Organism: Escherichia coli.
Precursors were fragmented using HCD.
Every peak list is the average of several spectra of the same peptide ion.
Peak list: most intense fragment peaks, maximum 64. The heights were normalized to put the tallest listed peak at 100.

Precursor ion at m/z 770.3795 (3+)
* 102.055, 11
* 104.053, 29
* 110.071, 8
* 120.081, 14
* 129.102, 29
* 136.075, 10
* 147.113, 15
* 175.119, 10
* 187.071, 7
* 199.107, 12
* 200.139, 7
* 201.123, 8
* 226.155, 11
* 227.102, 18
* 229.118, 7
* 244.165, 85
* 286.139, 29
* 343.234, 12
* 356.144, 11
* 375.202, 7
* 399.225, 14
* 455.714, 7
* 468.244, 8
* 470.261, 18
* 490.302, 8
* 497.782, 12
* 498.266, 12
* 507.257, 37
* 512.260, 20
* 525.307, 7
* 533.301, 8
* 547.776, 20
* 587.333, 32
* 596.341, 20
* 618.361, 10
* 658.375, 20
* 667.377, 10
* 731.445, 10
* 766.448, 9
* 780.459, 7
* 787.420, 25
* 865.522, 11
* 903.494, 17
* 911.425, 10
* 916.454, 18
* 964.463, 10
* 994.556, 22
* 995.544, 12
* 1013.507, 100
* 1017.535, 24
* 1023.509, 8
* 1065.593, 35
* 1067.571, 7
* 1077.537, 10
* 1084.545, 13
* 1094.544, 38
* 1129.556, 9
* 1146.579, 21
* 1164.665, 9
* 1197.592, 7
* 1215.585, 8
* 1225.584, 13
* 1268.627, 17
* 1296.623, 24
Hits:
* MFYRPTNLAMAPEEAPAMLR (near certain, 99%)
Modifications: none | Theoretical neutral mass: 2308.1167 Da | Explained intensity: 45% | Bonds covered: 9 of 19 | Residues the ladder does not order: M1-N7, P16-L19
Marked peaks:
- imm. E, 102.055
- imm. M, 104.053
- imm. F, 120.081
- imm. Y, 136.075
- y_1, 175.119
- internal PT, 199.107
- internal PE, 227.102
- internal PEE, 356.144
- b_7++, 455.714
- y_9++, 507.257
- b_8++, 512.260
- b_9++, 547.776
- y_5, 587.333
- y_6, 658.375
- y_8, 916.454
- y_9, 1013.507
- b_8, 1023.509
- y_10, 1084.545
- b_9, 1094.544
- a_10, 1197.592
- y_11, 1215.585
- b_10, 1225.584
- a_11, 1268.627
- b_11, 1296.623